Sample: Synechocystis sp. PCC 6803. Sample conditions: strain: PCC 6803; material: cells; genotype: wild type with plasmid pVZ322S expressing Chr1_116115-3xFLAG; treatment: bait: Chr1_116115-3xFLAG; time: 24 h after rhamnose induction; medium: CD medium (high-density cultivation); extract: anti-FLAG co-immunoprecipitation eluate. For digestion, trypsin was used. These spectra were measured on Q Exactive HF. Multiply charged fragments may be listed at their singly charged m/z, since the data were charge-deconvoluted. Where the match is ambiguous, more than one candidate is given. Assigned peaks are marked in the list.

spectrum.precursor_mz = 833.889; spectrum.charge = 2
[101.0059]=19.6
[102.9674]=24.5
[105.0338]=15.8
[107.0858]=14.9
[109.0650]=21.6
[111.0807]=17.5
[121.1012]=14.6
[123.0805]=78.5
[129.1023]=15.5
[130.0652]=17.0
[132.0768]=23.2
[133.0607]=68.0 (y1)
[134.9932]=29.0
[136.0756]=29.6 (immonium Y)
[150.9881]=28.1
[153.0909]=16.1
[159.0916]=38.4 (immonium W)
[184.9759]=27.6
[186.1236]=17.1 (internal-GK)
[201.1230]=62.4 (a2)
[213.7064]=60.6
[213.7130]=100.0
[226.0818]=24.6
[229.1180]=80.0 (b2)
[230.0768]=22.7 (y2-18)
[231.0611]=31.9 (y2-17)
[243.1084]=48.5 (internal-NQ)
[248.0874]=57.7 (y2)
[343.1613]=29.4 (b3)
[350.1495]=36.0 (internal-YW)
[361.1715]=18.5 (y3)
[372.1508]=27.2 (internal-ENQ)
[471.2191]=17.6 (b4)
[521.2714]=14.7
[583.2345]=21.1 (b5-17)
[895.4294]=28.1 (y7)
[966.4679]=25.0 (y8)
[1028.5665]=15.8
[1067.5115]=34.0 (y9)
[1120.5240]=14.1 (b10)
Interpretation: VENQETAGKYWLDN (near certain)
Mods: none | Formula: C73H107N19O26 | Theoretical neutral mass: 1665.7635 Da | Share of listed intensity explained: 55% | Bond coverage: 10 of 13 | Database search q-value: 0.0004 | Source protein: NAD(P)H-quinone oxidoreductase subunit M (ndhM, P74338) | Residues: 108-121 | Measured neutral mass: 1665.763 Da